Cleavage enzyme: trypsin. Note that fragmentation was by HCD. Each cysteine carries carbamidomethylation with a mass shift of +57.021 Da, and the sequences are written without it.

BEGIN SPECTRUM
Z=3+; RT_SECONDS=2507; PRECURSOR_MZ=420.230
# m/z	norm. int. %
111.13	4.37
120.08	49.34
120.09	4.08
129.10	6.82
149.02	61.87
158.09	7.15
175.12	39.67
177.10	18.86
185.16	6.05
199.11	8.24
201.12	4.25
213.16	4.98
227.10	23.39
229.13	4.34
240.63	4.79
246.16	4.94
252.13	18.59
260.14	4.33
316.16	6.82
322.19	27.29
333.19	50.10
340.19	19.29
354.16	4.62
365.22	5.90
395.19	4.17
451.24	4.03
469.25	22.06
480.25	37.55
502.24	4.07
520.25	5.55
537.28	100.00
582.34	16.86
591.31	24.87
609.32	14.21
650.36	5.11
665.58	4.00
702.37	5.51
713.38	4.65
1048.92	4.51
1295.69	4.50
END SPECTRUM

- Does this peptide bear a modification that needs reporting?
  None.

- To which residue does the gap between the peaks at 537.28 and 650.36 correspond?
  The difference is 113.08, which corresponds to leucine or isoleucine (L/I), residue mass 113.08.

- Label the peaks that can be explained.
  y1 at 175.12, y2 at 246.16, y3 at 333.19, y4 at 480.25, y4^2 at 240.63, y5 at 537.28, y6 at 650.36, b3 at 340.19, b6 at 609.32, y1-NH3 at 158.09, y2-NH3 at 229.13, y3-NH3 at 316.16, y5-NH3 at 520.25, y5-H2O^2 at 260.14, b6-H2O at 591.31, int PE-CO at 199.11, int PE at 227.10, int PEPA at 395.19, F immonium at 120.08

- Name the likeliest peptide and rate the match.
  * LPEPATLGFSAR, 0.99

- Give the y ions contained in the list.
  y1, y2, y3, y4, y5 and y6.

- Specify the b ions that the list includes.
  b3 and b6.